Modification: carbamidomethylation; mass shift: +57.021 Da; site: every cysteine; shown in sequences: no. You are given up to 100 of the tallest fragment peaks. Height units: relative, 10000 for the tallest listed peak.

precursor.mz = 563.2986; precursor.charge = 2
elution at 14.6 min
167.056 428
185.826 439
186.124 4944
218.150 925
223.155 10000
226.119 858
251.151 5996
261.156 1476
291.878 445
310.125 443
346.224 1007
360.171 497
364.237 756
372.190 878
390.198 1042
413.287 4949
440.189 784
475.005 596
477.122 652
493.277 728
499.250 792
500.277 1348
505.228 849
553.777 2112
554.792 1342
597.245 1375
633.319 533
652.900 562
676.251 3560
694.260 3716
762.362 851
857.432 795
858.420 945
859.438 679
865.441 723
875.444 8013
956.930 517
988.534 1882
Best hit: HILEKDENK 99%
PTMs: none | Chemical formula: C48H80N14O17 | Monoisotopic mass: 1124.5826 Da | Error: +0.1 ppm | Explained intensity: 55% | Bond coverage: 7 of 8 | Neutral mass: 1124.583 Da
Assigned peaks: 261.156 is y2, 390.198 is y3, 505.228 is y4, 633.319 is y5, 762.362 is y6, 875.444 is y7, 988.534 is y8, 251.151 is b2, 364.237 is b3, 493.277 is b4, 865.441 is b7, 372.190 is y3-H2O, 857.432 is y7-H2O, 858.420 is y7-NH3, 346.224 is b3-H2O, 223.155 is a2, 554.792 is parent-NH3^2

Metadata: The material is from Aquifex aeolicus. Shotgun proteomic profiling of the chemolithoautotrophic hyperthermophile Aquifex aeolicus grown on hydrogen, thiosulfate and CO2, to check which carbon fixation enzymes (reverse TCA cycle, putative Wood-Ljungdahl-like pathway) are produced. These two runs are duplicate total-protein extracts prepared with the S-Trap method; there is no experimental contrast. The digest was prepared with trypsin. Instrument used: Q Exactive. Fragmentation used: HCD.